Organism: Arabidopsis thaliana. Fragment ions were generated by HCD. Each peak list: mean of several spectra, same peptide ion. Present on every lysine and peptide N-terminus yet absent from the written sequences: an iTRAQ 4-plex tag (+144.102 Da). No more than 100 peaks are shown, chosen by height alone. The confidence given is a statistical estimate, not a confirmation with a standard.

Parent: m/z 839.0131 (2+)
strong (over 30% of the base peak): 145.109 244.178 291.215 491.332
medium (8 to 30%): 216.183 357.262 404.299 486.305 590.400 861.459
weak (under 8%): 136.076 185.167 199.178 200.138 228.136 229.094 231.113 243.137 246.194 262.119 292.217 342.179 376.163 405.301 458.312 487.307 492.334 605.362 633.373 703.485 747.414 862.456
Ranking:
1. VLEFNNLLVSLK	very strong
Modifications: only the fixed ones | Theoretical neutral mass: 1676.0116 Da
Annotated peaks: 145.109 whole tag | 200.138 int. NL-CO | 216.183 a1 | 228.136 int. NL | 229.094 int. NN | 243.137 int. LE | 244.178 b1 | 262.119 int. FN | 291.215 y1 | 292.217 y1 13C | 342.179 int. NNL | 357.262 b2 | 376.163 int. FNN | 404.299 y2 | 405.301 y2 13C | 458.312 a3 | 486.305 b3 | 487.307 b3 13C | 491.332 y3 | 492.334 y3 13C | 590.400 y4 | 633.373 b4 | 703.485 y5 | 747.414 b5 | 861.459 b6 | 862.456 b6 13C